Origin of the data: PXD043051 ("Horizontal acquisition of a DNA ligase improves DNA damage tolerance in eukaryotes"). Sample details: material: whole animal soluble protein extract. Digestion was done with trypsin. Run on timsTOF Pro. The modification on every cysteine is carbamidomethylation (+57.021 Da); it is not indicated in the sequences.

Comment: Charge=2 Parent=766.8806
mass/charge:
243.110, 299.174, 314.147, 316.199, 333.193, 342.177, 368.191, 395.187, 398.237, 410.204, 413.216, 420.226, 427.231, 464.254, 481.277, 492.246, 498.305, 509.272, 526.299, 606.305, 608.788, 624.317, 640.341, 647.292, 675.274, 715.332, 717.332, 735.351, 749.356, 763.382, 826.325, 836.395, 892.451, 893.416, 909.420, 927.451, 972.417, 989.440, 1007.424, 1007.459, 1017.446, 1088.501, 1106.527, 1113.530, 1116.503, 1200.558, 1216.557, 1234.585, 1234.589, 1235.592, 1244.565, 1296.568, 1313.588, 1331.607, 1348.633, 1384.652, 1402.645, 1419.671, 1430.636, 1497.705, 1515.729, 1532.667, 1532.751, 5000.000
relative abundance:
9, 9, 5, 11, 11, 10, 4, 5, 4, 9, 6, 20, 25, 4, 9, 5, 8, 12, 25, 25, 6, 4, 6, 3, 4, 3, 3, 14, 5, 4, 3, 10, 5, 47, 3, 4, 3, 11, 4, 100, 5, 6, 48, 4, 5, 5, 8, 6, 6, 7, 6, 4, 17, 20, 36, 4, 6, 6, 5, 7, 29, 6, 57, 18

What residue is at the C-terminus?
Lysine [K].

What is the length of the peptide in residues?
Residue count: 13.

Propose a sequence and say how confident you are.
LANQVNGTEWSWK
Assignment confidence: high

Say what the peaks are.
1007.46 = y8, 1532.75 = precursor, 1106.53 = y9, 893.42 = y7, 1348.63 = y11, 427.23 = b4, 606.31 = y4, 526.30 = b5, 420.23 = y3, 1331.61 = y11-NH3, 735.35 = y5, 509.27 = b5-NH3, 333.19 = y2, 989.44 = y8-H2O, 342.18 = internal-NQV, 836.40 = y6, 299.17 = b3, 243.11 = internal-NQ, 410.20 = b4-NH3, 498.31 = a5, 1235.59 = y10+i, 1419.67 = y12, 1234.59 = y10, 413.22 = internal-ANQV, 640.34 = b6, 1402.65 = y12-NH3, 608.79 = y10-H2O^2, 1200.56 = b11, 314.15 = internal-ANQ, 1113.53 = b10, 927.45 = b9, 717.33 = y5-H2O

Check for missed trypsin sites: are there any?
No missed cleavages.